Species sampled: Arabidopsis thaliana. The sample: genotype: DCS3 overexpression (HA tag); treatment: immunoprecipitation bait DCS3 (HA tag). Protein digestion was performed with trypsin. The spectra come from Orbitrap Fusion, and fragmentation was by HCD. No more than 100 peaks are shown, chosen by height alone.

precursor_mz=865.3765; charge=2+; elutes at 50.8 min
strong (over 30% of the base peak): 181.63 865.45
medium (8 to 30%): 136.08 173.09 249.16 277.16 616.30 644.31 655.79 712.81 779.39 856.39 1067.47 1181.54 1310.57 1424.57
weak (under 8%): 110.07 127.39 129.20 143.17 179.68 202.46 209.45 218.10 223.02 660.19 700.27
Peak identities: 277.16 -> b2 | 644.31 -> b5 | 856.39 -> b7 | 1067.47 -> b9 | 1181.54 -> b10 | 1310.57 -> b11 | 655.79 -> b11^2+ | 712.81 -> b12^2+ | 249.16 -> a2 | 700.27 -> internal-PNNENM | 110.07 -> immonium H | 136.08 -> immonium Y
Interpretation: YLTEHPDPNNENMVG
Reliability: confident
Formula: C73H108N20O27S
Error: -1.7 ppm
Cleavages seen: 7 of 14
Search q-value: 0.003
Cleavage: one end was not made by the enzyme
Order not fixed by the main ion series: Y1-L2, T3-H5, P6-D7, P8-N9, M13-G15